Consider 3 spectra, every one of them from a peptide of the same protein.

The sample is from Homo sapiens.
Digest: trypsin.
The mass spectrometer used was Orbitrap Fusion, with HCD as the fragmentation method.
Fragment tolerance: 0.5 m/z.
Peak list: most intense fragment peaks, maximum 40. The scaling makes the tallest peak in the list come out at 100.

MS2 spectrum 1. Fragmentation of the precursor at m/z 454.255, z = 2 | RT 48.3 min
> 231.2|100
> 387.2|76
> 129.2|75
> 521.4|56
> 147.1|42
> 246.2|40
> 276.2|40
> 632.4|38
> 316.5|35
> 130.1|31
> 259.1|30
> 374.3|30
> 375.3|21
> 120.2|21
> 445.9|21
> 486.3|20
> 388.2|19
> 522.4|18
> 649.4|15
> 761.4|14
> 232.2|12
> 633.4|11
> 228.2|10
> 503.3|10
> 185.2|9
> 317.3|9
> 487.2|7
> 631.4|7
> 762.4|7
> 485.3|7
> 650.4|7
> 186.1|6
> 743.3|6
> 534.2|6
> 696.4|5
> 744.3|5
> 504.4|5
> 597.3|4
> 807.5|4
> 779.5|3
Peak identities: 147.1 (y1 +K) | 246.2 (y2 +V) | 374.3 (y3 +K) | 521.4 (y4 +F) | 649.4 (y5 +Q) | 259.1 (b2 +[Gln->pyro-Glu]-QF) | 387.2 (b3 +Q) | 534.2 (b4 +F) | 761.4 (b6 +KV) | 129.2 (y1-H2O) | 228.2 (y2-H2O) | 503.3 (y4-H2O) | 631.4 (y5-H2O) | 632.4 (y5-NH3) | 779.5 (y6-NH3) | 743.3 (b6-H2O) | 231.2 (a2) | 120.2 (immonium F) | 388.2 (b3 M+1) | 522.4 (y4 M+1) | 633.4 (y5-NH3 M+1) | 650.4 (y5 M+1) | 762.4 (b6 M+1)
Hits:
1. [Gln->pyro-Glu]-QFQFKVK (99%)

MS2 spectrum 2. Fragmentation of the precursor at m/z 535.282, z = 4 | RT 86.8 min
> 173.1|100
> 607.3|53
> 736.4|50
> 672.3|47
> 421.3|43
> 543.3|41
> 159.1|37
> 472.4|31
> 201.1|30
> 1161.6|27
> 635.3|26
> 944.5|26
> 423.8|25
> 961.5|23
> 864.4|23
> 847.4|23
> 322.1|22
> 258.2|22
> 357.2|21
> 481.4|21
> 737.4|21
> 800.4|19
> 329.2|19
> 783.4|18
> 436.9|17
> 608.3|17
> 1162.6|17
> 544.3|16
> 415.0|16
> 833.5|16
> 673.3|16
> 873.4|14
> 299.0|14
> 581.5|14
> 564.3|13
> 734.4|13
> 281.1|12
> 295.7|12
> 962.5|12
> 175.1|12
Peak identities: 175.1 (y1 +R) | 322.1 (y2 +M[Oxidation]) | 421.3 (y3 +V) | 607.3 (y4 +W) | 736.4 (y5 +E) | 864.4 (y6 +Q) | 201.1 (b2 +TV) | 329.2 (b3 +Q) | 1161.6 (b11) | 581.5 (b11++) | 173.1 (a2) | 159.1 (immonium W) | 608.3 (y4 M+1) | 737.4 (y5 M+1) | 1162.6 (b11 M+1)
Hits:
1. TVQVVPHITDAIQEWVM[Oxidation]R (99%)

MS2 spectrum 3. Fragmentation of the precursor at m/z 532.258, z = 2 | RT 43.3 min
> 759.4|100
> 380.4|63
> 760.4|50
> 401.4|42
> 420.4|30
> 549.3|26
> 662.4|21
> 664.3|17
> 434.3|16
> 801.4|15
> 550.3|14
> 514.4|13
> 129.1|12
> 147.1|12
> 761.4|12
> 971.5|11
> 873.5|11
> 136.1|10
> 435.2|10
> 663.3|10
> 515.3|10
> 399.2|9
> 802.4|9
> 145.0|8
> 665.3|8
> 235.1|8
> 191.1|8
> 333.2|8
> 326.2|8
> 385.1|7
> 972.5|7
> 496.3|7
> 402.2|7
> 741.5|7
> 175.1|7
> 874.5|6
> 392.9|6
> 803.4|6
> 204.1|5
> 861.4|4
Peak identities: 147.1 (y1 +K) | 333.2 (y3 +SV) | 434.3 (y4 +T) | 549.3 (y5 +D) | 662.4 (y6 +L) | 759.4 (y7 +P) | 380.4 (y7++) | 873.5 (y8 +N) | 191.1 (b2 +CS) | 402.2 (b4 +NP) | 515.3 (b5 +L) | 129.1 (y1-H2O) | 741.5 (y7-H2O) | 385.1 (b4-NH3) | 801.4 (b8-NH3) | 663.3 (y6 M+1) | 760.4 (y7 M+1) | 802.4 (b8-NH3 M+1) | 874.5 (y8 M+1)
Hits:
1. CSNPLDTSVK (99%)

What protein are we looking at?
CTP synthase 1 (CTPS1, P17812).

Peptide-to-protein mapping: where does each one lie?
TVQVVPHITDAIQEWVMR (110-127), QFQFKVK (165-171), CSNPLDTSVK (218-227).

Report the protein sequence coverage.
Coverage = 35/591 residues = 6%.